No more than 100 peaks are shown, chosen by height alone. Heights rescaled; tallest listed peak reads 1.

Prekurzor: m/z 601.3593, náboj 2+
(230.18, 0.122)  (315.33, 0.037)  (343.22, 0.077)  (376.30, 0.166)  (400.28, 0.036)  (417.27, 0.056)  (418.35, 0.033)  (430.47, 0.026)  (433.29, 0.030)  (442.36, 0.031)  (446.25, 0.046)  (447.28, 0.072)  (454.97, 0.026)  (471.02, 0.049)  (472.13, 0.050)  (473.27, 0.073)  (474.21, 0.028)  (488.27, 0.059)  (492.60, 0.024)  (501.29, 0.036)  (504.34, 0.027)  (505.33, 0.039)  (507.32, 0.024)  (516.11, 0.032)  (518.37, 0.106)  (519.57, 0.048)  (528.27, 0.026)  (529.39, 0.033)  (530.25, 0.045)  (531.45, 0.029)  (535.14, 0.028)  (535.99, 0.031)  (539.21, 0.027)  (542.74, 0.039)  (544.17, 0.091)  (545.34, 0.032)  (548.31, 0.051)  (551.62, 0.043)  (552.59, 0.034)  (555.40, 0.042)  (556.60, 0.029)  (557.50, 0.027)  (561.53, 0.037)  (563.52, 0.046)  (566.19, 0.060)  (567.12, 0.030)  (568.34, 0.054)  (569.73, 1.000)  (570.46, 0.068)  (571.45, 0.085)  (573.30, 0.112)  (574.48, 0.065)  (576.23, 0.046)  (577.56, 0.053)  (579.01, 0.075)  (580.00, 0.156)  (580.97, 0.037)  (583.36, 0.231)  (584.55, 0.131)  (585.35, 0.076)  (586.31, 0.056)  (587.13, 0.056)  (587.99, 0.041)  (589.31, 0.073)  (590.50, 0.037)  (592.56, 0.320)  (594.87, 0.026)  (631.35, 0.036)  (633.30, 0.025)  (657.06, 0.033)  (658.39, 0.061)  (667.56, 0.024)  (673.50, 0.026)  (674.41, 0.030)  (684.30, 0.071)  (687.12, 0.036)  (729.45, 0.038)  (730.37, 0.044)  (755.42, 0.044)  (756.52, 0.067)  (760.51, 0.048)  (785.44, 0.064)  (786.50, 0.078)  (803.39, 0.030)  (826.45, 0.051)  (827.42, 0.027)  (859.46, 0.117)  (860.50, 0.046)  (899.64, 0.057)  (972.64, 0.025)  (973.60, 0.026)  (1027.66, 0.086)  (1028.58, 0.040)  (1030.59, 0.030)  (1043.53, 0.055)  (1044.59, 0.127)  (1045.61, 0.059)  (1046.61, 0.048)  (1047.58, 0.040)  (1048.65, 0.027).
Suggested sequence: (+229.16)-IVSEQLQR
Match confidence: strong
Other possibilities: -
Modifications: a TMT 6/10/11-plex tag on the N-terminus
Matched intensity: 17%
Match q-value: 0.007
Protein: Centrosomal protein of 135 kDa (Cep135, Q6P5D4)
Residues: 671-678
Order not shown by the fragments: none
Ions assigned: precursor-H2O++ (592.56) | y7 (859.46) | y4 (544.17) | b7 (1027.66) | b5 (786.50) | b1 (343.22) | b4 (658.39) | b6 (899.64) | y7 M+1 (860.50) | b7 M+1 (1028.58) | a1 (315.33) | a3 (501.29) | b3 (529.39) | y4 M+1 (545.34) | b2 (442.36)

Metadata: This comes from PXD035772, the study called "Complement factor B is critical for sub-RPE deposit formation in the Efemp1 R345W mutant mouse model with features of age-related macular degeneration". In terms of species, the sample is from Mus musculus. Enzyme used for proteolysis: trypsin. The peptide ions were fragmented by CID; the mass spectrometer was Orbitrap Fusion Lumos. Fragment tolerance: 0.5 m/z.